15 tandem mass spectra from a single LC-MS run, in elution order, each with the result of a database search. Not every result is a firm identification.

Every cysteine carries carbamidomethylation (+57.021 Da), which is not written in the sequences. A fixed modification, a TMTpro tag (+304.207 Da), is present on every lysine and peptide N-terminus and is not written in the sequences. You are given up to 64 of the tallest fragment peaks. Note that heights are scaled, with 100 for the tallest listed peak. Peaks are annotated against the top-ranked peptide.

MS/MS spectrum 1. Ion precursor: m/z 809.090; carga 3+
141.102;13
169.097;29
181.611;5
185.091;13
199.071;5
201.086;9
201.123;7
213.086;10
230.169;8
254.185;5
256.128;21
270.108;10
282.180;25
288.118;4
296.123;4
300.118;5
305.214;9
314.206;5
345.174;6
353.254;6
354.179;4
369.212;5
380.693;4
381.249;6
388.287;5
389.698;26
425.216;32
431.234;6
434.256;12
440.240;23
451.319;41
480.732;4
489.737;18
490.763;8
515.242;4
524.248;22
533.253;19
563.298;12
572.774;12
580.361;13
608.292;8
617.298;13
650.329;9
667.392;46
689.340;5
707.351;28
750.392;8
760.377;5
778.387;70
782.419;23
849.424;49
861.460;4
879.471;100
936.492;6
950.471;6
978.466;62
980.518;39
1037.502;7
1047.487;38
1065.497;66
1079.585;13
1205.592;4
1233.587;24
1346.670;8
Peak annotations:
- 141.102: internal-PA-CO
- 169.097: internal-PA
- 185.091: internal-SP
- 201.086: internal-AE
- 201.123: internal-VT
- 213.086: internal-PD
- 256.128: internal-SPA
- 270.108: internal-AES-H2O
- 282.180: internal-PAL
- 288.118: internal-AES
- 300.118: internal-PDS
- 305.214: whole tag
- 314.206: internal-LVT
- 369.212: internal-SPAL
- 381.249: internal-PALV
- 431.234: y5-H2O²⁺
- 434.256: b1
- 440.240: y5²⁺
- 451.319: y1
- 490.763: y6²⁺
- 563.298: b2
- 580.361: y2
- 650.329: b3
- 667.392: y3
- 689.340: b4-H2O
- 707.351: b4
- 750.392: a5
- 760.377: b5-H2O
- 778.387: b5
- 782.419: y4
- 849.424: b6
- 861.460: y5-H2O
- 879.471: y5
- 950.471: a7
- 978.466: b7
- 980.518: y6
- 1037.502: a8
- 1047.487: b8-H2O
- 1065.497: b8
- 1079.585: y7
- 1205.592: a10
- 1233.587: b10
- 1346.670: b11
ID: EESGAAESPALVTPDSEK (99%)
Molecular formula: C91[13C]14H171N21[15N]4O39
Calculated mass: 2424.2517 Da
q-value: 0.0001
Neutral mass: 2424.248 Da

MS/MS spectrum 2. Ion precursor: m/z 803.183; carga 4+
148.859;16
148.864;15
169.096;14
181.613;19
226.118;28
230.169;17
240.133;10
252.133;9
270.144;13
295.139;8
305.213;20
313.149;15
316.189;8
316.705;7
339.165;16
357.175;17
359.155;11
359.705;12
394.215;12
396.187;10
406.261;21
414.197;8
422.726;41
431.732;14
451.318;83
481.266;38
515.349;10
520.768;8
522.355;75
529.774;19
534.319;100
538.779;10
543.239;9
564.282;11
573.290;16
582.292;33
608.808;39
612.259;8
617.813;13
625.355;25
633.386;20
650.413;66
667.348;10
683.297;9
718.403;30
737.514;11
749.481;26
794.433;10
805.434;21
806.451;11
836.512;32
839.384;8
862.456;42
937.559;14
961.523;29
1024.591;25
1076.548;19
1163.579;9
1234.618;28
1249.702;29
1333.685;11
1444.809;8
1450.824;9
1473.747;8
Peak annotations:
- 169.096: internal-PA
- 226.118: internal-QP
- 252.133: internal-PAT-H2O
- 270.144: internal-PAT
- 295.139: internal-QPS-H2O
- 305.213: whole tag
- 313.149: internal-QPS
- 357.175: internal-PATS
- 359.155: internal-SGVD
- 406.261: b1
- 414.197: internal-TSPQ
- 451.318: y1
- 522.355: y2
- 534.319: b2
- 543.239: internal-PSSGVD
- 625.355: y9²⁺
- 633.386: y3-NH3
- 650.413: y3
- 718.403: b4
- 749.481: y4
- 794.433: y13-H2O²⁺
- 805.434: b5
- 836.512: y5
- 862.456: b6
- 937.559: y6
- 961.523: b7
- 1024.591: y7
- 1076.548: b8
- 1163.579: b9
- 1234.618: b10
- 1249.702: y9
- 1333.685: b11
- 1473.747: b13-H2O
ID: TQPSSGVDSAVGTLPATSPQSTSVQAK (99%)
Molecular formula: C124[13C]14H231N33[15N]4O49
Calculated mass: 3208.7072 Da
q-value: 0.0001
Neutral mass: 3208.703 Da

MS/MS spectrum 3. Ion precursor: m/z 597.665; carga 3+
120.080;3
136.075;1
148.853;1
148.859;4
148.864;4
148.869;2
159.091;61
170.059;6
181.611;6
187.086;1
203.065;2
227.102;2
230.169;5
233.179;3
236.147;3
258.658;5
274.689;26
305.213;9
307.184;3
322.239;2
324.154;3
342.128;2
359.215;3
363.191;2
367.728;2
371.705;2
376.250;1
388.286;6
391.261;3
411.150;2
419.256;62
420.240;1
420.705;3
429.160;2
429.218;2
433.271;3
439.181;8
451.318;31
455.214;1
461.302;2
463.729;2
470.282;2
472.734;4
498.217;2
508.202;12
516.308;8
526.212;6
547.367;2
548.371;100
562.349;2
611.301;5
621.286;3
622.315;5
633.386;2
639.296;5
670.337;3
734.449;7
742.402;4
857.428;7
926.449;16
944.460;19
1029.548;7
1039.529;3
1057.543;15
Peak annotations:
- 159.091: Imm-W
- 203.065: internal-DS
- 227.102: internal-PE
- 274.689: y2²⁺
- 305.213: whole tag
- 324.154: internal-PPE
- 342.128: internal-PED
- 359.215: y3-NH3²⁺
- 367.728: y3²⁺
- 391.261: a1
- 419.256: b1
- 429.160: internal-PEDS
- 439.181: internal-PPED
- 451.318: y1
- 516.308: b2
- 526.212: internal-PPEDS
- 548.371: y2
- 639.296: internal-PPEDSL
- 734.449: y3
- 742.402: b4
- 857.428: b5
- 926.449: b6-H2O
- 944.460: b6
- 1029.548: a7
- 1039.529: b7-H2O
- 1057.543: b7
ID: NPPEDSLWPK (90%)
Molecular formula: C70[13C]14H129N15[15N]4O23
Calculated mass: 1789.9860 Da
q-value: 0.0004
Neutral mass: 1789.973 Da

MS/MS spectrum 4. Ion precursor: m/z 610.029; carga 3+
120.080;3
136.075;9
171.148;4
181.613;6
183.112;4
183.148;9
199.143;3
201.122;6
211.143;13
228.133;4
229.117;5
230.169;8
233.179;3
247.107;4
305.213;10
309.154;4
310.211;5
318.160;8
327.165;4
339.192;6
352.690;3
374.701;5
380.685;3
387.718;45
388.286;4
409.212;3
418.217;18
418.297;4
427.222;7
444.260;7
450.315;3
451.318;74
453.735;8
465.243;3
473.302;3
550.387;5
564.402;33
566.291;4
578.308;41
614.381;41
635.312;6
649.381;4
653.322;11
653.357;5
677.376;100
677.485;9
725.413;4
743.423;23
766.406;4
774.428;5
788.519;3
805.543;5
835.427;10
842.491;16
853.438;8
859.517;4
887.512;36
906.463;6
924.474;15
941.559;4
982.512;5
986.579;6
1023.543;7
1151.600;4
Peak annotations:
- 305.213: whole tag
- 451.318: y1
- 465.243: b1
- 564.402: y2
- 566.291: b2
- 635.312: b3-H2O
- 653.322: b3
- 677.485: y3
- 766.406: b4
- 788.519: y4-NH3
- 805.543: y4
- 835.427: b5-H2O
- 853.438: b5
- 906.463: b6-H2O
- 924.474: b6
- 1023.543: b7
- 1151.600: b8
ID: CTSLSAVQIIK (99%)
Molecular formula: C68[13C]14H144N16[15N]4O23S
Calculated mass: 1827.0785 Da
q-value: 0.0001
Neutral mass: 1827.065 Da

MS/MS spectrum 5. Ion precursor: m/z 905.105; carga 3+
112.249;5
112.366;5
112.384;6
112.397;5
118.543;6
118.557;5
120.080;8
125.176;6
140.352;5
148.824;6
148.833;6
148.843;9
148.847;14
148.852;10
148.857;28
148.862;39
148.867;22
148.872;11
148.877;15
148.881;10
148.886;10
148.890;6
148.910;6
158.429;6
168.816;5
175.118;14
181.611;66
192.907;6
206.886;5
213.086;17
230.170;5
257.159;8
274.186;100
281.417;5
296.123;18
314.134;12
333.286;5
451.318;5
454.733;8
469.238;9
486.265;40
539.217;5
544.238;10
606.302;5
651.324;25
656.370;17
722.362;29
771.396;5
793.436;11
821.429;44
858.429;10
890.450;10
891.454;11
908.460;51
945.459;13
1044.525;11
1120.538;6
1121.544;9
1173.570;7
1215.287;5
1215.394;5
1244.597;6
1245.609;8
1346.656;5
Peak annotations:
- 120.080: Imm-F
- 175.118: y1
- 213.086: internal-PD
- 257.159: y2-NH3
- 274.186: y2
- 296.123: internal-PDT-H2O
- 314.134: internal-PDT
- 469.238: y4-NH3
- 486.265: y4
- 651.324: b4
- 656.370: y6
- 722.362: b5
- 771.396: y7
- 793.436: a6
- 821.429: b6
- 858.429: y8
- 890.450: b7-H2O
- 891.454: b7-H2O+i
- 908.460: b7
- 945.459: y9
- 1044.525: y10
- 1120.538: b9
- 1121.544: b9+i
- 1173.570: y11
- 1244.597: y12
- 1245.609: y12+i
ID: GSSDAVSPDTFTAEVSSDAVPDVR (99%)
Molecular formula: C108[13C]7H182N28[15N]2O45
Calculated mass: 2712.3051 Da
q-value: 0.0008
Neutral mass: 2712.293 Da

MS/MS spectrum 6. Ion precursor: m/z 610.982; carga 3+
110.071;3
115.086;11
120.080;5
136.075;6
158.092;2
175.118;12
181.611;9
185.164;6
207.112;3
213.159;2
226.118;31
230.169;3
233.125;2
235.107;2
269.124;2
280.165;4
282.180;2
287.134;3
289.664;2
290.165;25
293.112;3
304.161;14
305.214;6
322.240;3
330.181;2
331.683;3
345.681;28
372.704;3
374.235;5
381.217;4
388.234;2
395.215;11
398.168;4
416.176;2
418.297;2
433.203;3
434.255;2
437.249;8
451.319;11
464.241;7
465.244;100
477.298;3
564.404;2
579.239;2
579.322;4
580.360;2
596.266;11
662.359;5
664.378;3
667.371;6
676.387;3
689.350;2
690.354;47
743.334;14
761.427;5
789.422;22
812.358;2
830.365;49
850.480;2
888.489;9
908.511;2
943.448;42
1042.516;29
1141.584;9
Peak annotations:
- 120.080: Imm-F
- 136.075: Imm-Y
- 158.092: y1-NH3
- 175.118: y1
- 185.164: internal-VI-CO
- 207.112: internal-SF-CO
- 213.159: internal-VI
- 226.118: internal-PQ
- 235.107: internal-SF
- 287.134: y2-NH3
- 293.112: internal-YE
- 304.161: y2
- 305.214: whole tag
- 398.168: internal-SFY
- 416.176: y3-NH3
- 433.203: y3
- 437.249: a1
- 465.244: b1
- 579.239: y4-NH3
- 596.266: y4
- 662.359: a3
- 690.354: b3
- 743.334: y5
- 761.427: a4
- 789.422: b4
- 812.358: y6-H2O
- 830.365: y6
- 888.489: b5
- 943.448: y7
- 1042.516: y8
- 1141.584: y9
ID: CPQVVISFYEER (99%)
Molecular formula: C76[13C]7H128N18[15N]2O24S
Calculated mass: 1829.9307 Da
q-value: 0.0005
Neutral mass: 1829.924 Da

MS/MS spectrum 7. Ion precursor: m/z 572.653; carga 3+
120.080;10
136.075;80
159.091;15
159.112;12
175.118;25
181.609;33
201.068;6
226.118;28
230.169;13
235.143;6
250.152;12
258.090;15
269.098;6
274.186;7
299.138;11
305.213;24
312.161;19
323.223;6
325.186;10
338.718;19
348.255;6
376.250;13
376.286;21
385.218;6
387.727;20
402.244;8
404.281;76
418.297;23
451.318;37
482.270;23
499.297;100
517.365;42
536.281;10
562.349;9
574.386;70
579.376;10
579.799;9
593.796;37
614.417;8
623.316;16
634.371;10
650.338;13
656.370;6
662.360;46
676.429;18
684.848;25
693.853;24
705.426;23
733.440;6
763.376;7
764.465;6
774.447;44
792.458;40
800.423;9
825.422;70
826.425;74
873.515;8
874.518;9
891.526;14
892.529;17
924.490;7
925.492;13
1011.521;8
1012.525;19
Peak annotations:
- 136.075: Imm-Y
- 175.118: y1
- 226.118: internal-PQ
- 250.152: y4²⁺
- 274.186: y2
- 305.213: whole tag
- 325.186: internal-PQV
- 376.286: a1
- 385.218: y3-NH3
- 402.244: y3
- 404.281: b1
- 482.270: y4-NH3
- 499.297: y4
- 517.365: b2
- 574.386: b3
- 662.360: y5
- 705.426: b4
- 764.465: a5
- 774.447: b5-H2O
- 792.458: b5
- 825.422: y6
- 826.425: y6+i
- 873.515: b6-H2O
- 891.526: b6
- 924.490: y7
- 1011.521: y8
ID: VIGMSVYYPQVR (99%)
Molecular formula: C73[13C]7H127N17[15N]2O20S
Calculated mass: 1714.9401 Da
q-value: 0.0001
Neutral mass: 1714.937 Da

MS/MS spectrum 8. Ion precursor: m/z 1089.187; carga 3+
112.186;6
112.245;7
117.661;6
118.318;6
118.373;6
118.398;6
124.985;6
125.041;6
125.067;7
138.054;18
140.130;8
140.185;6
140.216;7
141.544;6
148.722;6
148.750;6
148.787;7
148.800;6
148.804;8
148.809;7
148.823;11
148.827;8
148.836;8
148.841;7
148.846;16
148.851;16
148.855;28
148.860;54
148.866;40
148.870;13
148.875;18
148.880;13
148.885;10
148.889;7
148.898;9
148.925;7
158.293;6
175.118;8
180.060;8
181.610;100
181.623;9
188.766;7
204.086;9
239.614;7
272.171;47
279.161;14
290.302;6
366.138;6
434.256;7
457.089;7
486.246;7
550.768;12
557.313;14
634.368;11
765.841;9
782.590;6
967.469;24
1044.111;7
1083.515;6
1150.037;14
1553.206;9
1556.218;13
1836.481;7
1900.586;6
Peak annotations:
- 175.118: y1
- 272.171: y2
- 279.161: y4²⁺
- 434.256: b1
- 486.246: y8²⁺
- 550.768: y9²⁺
- 557.313: y4
- 634.368: b3
- 765.841: y14²⁺
- 967.469: b6
- 1083.515: precursor-NH3³⁺
- 1150.037: y21²⁺
ID: ESLSMDLELNGLESGNGDEEAVDREPR (90%)
Molecular formula: C127[13C]7H218N36[15N]2O54S
Calculated mass: 3264.5377 Da
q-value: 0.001
Neutral mass: 3264.539 Da

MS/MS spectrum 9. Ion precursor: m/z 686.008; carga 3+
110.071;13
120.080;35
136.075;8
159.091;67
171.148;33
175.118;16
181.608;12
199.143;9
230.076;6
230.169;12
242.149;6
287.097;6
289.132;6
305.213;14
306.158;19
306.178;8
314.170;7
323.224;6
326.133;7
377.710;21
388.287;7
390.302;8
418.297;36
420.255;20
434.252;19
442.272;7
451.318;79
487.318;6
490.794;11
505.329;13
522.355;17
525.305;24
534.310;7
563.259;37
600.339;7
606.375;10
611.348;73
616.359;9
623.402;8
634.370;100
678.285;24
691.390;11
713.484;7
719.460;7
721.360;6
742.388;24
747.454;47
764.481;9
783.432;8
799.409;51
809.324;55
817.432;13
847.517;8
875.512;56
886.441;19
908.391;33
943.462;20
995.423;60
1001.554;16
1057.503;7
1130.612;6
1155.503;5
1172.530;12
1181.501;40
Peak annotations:
- 159.091: Imm-W
- 175.118: y1
- 242.149: internal-LQ
- 289.132: y2-NH3
- 305.213: whole tag
- 306.158: y2
- 390.302: a1
- 418.297: b1
- 487.318: b2-H2O
- 505.329: b2
- 563.259: y4
- 606.375: a3
- 616.359: b3-H2O
- 634.370: b3
- 678.285: y5
- 719.460: a4
- 747.454: b4
- 809.324: y6
- 847.517: a5
- 875.512: b5
- 908.391: y7
- 995.423: y8
- 1130.612: b7-H2O
- 1181.501: y9
ID: ISELQWSVMDQEMR (99%)
Molecular formula: C82[13C]7H143N21[15N]2O28S2
Calculated mass: 2055.0090 Da
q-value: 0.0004
Neutral mass: 2055.002 Da

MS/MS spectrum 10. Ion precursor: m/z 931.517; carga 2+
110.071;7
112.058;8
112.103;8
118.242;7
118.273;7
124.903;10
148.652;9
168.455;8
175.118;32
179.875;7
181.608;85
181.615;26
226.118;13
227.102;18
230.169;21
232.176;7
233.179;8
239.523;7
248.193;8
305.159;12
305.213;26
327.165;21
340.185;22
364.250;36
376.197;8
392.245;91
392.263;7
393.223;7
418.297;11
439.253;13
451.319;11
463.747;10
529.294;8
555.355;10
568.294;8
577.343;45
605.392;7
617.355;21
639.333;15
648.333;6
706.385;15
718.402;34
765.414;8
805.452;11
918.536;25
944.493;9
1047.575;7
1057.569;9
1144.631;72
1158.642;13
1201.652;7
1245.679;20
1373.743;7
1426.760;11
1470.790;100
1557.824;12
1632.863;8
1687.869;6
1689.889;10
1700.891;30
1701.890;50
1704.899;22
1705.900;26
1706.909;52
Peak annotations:
- 175.118: y1
- 226.118: internal-PQ
- 227.102: internal-PE
- 305.159: y2-NH3
- 305.213: whole tag
- 327.165: internal-PQT
- 340.185: internal-PEL
- 364.250: a1
- 376.197: y3-NH3
- 392.245: b1
- 393.223: y3
- 439.253: internal-PELV
- 568.294: internal-PELVE
- 577.343: y5
- 617.355: b3
- 639.333: internal-PELVEA
- 706.385: y6
- 718.402: b4
- 805.452: y7
- 918.536: y8
- 944.493: b6
- 1047.575: y9
- 1144.631: y10
- 1245.679: y11
- 1373.743: y12
- 1470.790: y13
ID: SPQTPELVEALAFR (99%)
Molecular formula: C78[13C]7H137N19[15N]2O25
Calculated mass: 1861.0270 Da
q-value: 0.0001
Neutral mass: 1861.019 Da

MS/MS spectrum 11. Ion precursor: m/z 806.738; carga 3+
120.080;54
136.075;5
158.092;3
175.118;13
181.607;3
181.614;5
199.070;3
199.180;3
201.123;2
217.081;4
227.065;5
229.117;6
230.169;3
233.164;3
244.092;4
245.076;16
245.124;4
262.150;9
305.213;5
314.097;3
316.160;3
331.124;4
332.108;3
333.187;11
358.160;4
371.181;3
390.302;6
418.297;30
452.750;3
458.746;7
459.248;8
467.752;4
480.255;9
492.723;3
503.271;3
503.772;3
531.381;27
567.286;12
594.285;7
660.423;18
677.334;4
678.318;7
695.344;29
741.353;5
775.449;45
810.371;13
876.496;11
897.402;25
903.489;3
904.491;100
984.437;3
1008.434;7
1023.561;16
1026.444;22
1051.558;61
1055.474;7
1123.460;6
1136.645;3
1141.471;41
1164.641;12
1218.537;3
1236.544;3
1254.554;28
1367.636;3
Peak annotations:
- 120.080: Imm-F
- 158.092: y1-NH3
- 175.118: y1
- 199.070: internal-ES-H2O
- 201.123: internal-ID-CO
- 217.081: internal-ES
- 227.065: internal-ED-H2O
- 229.117: internal-ID
- 244.092: internal-DQ
- 245.076: internal-ED
- 245.124: y2-NH3
- 262.150: y2
- 305.213: whole tag
- 314.097: internal-DES-H2O
- 316.160: y3-NH3
- 331.124: internal-SDQ
- 332.108: internal-DES
- 333.187: y3
- 358.160: internal-IED
- 390.302: a1
- 418.297: b1
- 480.255: y4
- 531.381: b2
- 567.286: y5
- 660.423: b3
- 677.334: y6-H2O
- 678.318: y6-NH3
- 695.344: y6
- 775.449: b4
- 810.371: y7
- 876.496: a5
- 897.402: y8
- 904.491: b5
- 1008.434: y9-H2O
- 1023.561: a6
- 1026.444: y9
- 1051.558: b6
- 1123.460: y10-H2O
- 1136.645: a7
- 1141.471: y10
- 1164.641: b7
- 1236.544: y11-H2O
- 1254.554: y11
- 1367.636: y12
ID: LIEDEFIIDESDQSFASR (99%)
Molecular formula: C100[13C]7H165N23[15N]2O38
Calculated mass: 2417.1923 Da
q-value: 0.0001
Neutral mass: 2417.192 Da

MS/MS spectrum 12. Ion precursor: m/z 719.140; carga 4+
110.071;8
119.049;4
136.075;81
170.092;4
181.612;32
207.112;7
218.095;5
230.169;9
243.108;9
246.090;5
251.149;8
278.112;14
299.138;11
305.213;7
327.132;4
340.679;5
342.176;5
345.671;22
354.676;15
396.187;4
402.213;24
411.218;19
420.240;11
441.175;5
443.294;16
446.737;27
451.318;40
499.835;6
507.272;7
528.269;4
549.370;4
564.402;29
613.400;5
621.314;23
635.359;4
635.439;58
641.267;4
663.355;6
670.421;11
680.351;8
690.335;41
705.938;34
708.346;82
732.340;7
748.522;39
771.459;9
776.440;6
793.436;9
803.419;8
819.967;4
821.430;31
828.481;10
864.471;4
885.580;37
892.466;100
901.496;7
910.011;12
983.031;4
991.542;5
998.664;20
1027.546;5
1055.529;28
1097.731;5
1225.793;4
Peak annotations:
- 110.071: Imm-H
- 136.075: Imm-Y
- 218.095: internal-NM-CO
- 243.108: internal-ANG
- 246.090: internal-NM
- 251.149: internal-IH
- 278.112: internal-YN
- 299.138: internal-YY-CO
- 305.213: whole tag
- 327.132: internal-YY
- 342.176: internal-NGAV
- 420.240: b1
- 441.175: internal-YYN
- 443.294: y5²⁺
- 451.318: y1
- 499.835: y6²⁺
- 507.272: b2
- 549.370: y7²⁺
- 564.402: y2
- 613.400: y9²⁺
- 621.314: b3
- 635.439: y3
- 670.421: y10²⁺
- 680.351: a4
- 690.335: b4-H2O
- 705.938: y11²⁺
- 708.346: b4
- 748.522: y4
- 771.459: y12²⁺
- 793.436: a5
- 803.419: b5-H2O
- 819.967: y13-NH3²⁺
- 821.430: b5
- 828.481: y13²⁺
- 864.471: a6
- 885.580: y5
- 892.466: b6
- 901.496: y14-NH3²⁺
- 910.011: y14²⁺
- 983.031: y15-NH3²⁺
- 991.542: y15²⁺
- 998.664: y6
- 1055.529: b7
- 1097.731: y7
- 1225.793: y9
ID: DSNSLAYYNMANGAVIHLALK (99%)
Molecular formula: C116[13C]14H207N29[15N]4O37S
Calculated mass: 2872.5402 Da
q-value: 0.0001
Neutral mass: 2872.531 Da

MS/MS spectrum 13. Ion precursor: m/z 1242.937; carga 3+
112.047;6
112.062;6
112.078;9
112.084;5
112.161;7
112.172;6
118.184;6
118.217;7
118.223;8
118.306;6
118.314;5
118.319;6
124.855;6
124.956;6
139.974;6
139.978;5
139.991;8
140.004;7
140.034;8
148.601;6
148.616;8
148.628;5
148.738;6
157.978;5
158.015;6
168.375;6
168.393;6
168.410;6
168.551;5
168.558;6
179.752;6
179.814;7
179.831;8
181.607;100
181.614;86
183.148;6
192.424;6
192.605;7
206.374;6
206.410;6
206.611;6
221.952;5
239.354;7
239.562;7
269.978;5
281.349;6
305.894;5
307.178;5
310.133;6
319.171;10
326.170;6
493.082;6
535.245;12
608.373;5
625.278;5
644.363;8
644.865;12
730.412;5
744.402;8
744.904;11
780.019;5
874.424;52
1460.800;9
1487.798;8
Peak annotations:
- 319.171: y3
- 535.245: y5
- 644.363: b8²⁺
- 644.865: b8²⁺+i
- 744.402: b10²⁺
- 744.904: b10²⁺+i
- 874.424: y8
- 1487.798: b10
ID: DRIELLQDAEPLDFNAETFTDDPLESESGR (60%)
Neutral mass: 3725.789 Da

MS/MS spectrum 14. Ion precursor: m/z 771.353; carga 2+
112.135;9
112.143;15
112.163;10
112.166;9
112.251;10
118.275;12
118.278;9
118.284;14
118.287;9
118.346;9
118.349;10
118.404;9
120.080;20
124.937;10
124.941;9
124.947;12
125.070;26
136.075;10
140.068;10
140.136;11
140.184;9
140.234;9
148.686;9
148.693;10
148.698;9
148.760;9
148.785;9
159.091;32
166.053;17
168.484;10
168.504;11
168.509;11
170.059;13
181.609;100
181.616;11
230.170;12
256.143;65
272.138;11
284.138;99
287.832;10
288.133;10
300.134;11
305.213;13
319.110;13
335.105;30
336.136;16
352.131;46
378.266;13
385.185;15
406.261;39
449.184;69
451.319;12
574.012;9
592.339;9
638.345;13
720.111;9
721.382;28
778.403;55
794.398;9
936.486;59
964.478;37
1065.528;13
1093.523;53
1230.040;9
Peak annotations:
- 159.091: Imm-W
- 166.053: y1
- 288.133: y2-CH4SO
- 305.213: whole tag
- 352.131: y2
- 378.266: a1
- 385.185: y3-CH4SO
- 406.261: b1
- 449.184: y3
- 592.339: b2
- 721.382: b3
- 778.403: b4
- 936.486: a5
- 964.478: b5
- 1065.528: a6
- 1093.523: b6
ID: TWEGWEPWM(ox) (99%)
Molecular formula: C67[13C]7H97N13[15N]2O19S
Calculated mass: 1540.6981 Da
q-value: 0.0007
Neutral mass: 1540.691 Da

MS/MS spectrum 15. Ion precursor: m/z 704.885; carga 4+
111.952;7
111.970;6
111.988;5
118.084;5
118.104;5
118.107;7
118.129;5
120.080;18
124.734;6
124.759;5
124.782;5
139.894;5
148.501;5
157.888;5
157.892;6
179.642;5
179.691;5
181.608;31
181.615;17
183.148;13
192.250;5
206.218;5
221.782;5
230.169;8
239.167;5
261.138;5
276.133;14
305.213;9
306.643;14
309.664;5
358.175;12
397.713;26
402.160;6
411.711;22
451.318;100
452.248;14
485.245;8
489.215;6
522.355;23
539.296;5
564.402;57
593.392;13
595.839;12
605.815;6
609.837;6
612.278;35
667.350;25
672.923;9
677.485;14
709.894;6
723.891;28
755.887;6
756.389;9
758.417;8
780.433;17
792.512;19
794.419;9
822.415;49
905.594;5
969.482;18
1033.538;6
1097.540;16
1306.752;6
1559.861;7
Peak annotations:
- 120.080: Imm-F
- 276.133: internal-FQ
- 305.213: whole tag
- 402.160: internal-TGEN
- 451.318: y1
- 452.248: b1
- 564.402: y2
- 612.278: b2
- 677.485: y3
- 758.417: b4-CH4SO
- 792.512: y4
- 794.419: a4
- 822.415: b4
- 905.594: y5
- 969.482: b5
- 1033.538: b6-CH4SO
- 1097.540: b6
- 1306.752: y9
ID: M(ox)CPIFQISNVTGENLDLLK (99%)
Molecular formula: C112[13C]14H208N26[15N]4O37S2
Calculated mass: 2815.5109 Da
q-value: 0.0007
Neutral mass: 2815.511 Da

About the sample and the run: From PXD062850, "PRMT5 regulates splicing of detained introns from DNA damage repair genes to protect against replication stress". Organism: Homo sapiens. The sample: material: Merkel cell carcinoma cells. The digestion used trypsin. Instrument = Orbitrap Eclipse; fragmentation = HCD.